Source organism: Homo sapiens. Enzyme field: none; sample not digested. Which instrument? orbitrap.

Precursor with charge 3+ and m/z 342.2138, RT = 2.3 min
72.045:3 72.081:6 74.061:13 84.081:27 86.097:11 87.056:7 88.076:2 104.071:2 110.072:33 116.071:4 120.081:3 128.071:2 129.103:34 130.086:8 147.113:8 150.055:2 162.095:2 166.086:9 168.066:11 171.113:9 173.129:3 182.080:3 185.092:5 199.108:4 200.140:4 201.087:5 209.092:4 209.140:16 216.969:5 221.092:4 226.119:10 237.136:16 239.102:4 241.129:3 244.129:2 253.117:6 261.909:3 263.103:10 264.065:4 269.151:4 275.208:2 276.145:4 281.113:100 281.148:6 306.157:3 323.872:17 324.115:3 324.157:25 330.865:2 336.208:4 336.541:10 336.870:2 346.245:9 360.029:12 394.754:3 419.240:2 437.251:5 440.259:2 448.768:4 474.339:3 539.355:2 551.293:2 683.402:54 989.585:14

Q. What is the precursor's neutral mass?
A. The m/z less the proton mass (1.00728), all multiplied by 3, is 1023.620 Da.

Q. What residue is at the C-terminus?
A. K, that is, lysine.

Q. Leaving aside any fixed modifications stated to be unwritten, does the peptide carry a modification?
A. No modification to report.

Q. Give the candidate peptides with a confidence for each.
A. HVSLNKAKK (0.99)

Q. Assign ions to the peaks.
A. 72.081 -> V immonium; 74.061 -> y1²⁺; 84.081 -> K-NH3 immonium; 86.097 -> L/I immonium; 87.056 -> N immonium; 110.072 -> H immonium; 129.103 -> y1-H2O; 130.086 -> y1-NH3; 147.113 -> y1; 209.140 -> a2; 237.136 -> b2; 275.208 -> y2; 306.157 -> b3-H2O; 336.208 -> parent-H2O³⁺; 336.541 -> parent-NH3³⁺; 346.245 -> y3; 394.754 -> y7²⁺; 419.240 -> b4-H2O; 437.251 -> b4; 474.339 -> y4; 551.293 -> b5